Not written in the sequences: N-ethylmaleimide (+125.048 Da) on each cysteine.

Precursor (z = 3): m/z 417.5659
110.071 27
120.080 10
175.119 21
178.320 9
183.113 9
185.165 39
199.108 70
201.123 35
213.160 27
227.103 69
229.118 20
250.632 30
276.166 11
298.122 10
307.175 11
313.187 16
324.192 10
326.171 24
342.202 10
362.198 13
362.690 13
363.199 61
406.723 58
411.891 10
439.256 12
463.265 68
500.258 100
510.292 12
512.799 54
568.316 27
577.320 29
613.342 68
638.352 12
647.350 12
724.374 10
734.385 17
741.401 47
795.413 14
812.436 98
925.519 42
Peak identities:
  500.258 y4
  812.436 y7
  199.108 a2
  227.103 b2
  463.265 y8++
  613.342 y5
  363.199 y3
  406.723 y7++
  512.799 y9++
  741.401 y6
  925.519 y8
  185.165 int(VL-CO)
  201.123 int(EV-CO)
  250.632 y4++
  577.320 y10++
  110.071 imm(H)
  568.316 y10-H2O++
  213.160 int(VL)
  326.171 b3
  175.119 y1
  229.118 int(EV)
  313.187 int(LAQ)
  795.413 y7-NH3
  362.690 y6-NH3++
  362.198 y6-H2O++
  510.292 b5
  439.256 b4
  638.352 b6
  307.175 y5++
  276.166 y2
  342.202 y9+++
  411.891 p-NH3+++
  724.374 y6-NH3
Top candidate: PEVLAQLHSTR
ID confidence: 99%
Alternative assignments: none close
Modified residues: none
Elemental formula: C54H91N17O17
Monoisotopic mass: 1249.6779 Da
Matched intensity: 94%
Cleavages seen: 10 of 10
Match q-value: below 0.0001
Measured neutral mass: 1249.676 Da
Order not shown by the fragments: none

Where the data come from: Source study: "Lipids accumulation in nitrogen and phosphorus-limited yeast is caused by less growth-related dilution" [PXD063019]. The study covers Yarrowia lipolytica and Rhodotorula toruloides. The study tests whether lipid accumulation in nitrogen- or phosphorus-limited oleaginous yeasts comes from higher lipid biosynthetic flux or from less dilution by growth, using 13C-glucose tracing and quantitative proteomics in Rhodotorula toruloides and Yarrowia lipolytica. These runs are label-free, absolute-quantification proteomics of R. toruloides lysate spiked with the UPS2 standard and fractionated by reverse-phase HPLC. Sample details: strain: IFO0880; material: cells; method: label-free data-dependent acquisition, Orbitrap Fusion Lumos. Proteolysis: trypsin. Peptides were fragmented with HCD.